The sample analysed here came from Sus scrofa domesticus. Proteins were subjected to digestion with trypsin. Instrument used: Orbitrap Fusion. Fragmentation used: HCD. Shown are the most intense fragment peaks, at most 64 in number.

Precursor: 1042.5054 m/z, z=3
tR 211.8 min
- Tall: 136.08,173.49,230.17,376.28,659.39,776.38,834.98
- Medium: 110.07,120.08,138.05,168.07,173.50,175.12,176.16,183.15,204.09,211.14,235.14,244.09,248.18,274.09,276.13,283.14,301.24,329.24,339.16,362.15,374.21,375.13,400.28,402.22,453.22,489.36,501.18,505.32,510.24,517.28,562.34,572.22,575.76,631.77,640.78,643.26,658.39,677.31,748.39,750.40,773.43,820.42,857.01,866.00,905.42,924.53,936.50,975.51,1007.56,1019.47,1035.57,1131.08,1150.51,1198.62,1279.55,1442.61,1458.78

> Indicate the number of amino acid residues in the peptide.
22 residues.

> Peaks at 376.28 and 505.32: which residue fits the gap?
The two peaks differ by 129.04; this matches glutamate (E), residue mass 129.04.

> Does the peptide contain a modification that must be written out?
Yes, it has a TMT 6/10/11-plex tag on the N-terminus, carbamidomethylation on C4 and a TMT 6/10/11-plex tag on K22.

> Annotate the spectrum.
tag ion: 230.17
y4: 659.39
y1: 376.28
imm. Y: 136.08
b5: 776.38
y5: 773.43
imm. F: 120.08
b7: 1019.47
b6: 905.42
y6: 936.50
b4: 677.31
PIY internal: 374.21
y8: 1198.62
b9: 1279.55
b3: 517.28
y2: 505.32
y7: 1035.57
b8: 1150.51
y3: 562.34
a5: 748.39
b10: 1442.61
DC(cam)V internal: 375.13

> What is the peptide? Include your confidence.
(tmt)-TADC(cam)VENMEYFQPIYVYNPGEK(tmt) [99%]

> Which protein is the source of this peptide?
NAD(P)(+)--arginine ADP-ribosyltransferase (ART3, A0A4X1SYL8), residues 263 to 284.

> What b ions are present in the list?
b3, b4, b5, b6, b7, b8, b9 and b10.